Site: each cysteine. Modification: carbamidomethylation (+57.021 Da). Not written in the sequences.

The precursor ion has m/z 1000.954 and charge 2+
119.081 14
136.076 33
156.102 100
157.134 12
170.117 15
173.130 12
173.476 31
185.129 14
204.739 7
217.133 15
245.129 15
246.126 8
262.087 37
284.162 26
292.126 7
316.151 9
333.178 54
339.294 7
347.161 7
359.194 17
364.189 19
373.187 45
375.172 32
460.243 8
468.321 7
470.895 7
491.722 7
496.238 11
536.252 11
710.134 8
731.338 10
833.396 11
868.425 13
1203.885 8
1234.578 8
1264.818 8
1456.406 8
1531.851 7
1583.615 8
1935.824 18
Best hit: TCLLNETGDEPFQYK[Lactyl]N - 40%; or none of these - 60%
Neutral mass: 1999.893 Da
Labelled peaks: y(2) 333.178 | y(3) 496.238 | y(6) 868.425 | b(2) 262.087 | b(3) 375.172 | b(6) 731.338 | y(2)-NH3 316.151 | internal-PFQ 373.187 | internal-PFQY 536.252 | Y immonium 136.076

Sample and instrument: The sample was prepared from Mus musculus. Proteolysis was carried out with trypsin. Acquisition: HCD on Q Exactive Plus.